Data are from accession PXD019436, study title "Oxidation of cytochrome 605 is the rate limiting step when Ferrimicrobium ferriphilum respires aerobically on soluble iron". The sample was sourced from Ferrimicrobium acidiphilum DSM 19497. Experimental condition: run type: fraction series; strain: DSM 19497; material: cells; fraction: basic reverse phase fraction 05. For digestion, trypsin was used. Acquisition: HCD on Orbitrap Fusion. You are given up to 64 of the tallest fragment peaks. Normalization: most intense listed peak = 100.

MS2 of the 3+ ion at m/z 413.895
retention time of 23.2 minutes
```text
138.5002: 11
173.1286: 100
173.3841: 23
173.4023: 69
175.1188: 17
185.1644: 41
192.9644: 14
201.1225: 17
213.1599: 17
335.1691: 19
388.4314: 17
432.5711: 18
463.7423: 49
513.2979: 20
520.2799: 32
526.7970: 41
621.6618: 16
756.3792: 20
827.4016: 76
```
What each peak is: {"y_1 +R": 175.1188, "y_5++": 335.1691, "y_7 +AS": 827.4016, "y_8++ +V": 463.7423, "y_9++ +I": 520.2799, "b_2 +TV": 201.1225, "a_2": 173.1286, "internal VI-CO": 185.1644, "internal VI": 213.1599}
Best match: TVIVASHELDR (prob. 99%)
Mods: none
Calculated mass: 1238.6619 Da
Share of listed intensity explained: 60%
Bonds covered: 5 of 10
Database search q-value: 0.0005
Protein: Glutamine transport ATP-binding protein GlnQ (glnQ, A0A0D8FSX5)
Order taken from the database: T1-V2, A5-S6, H7-D10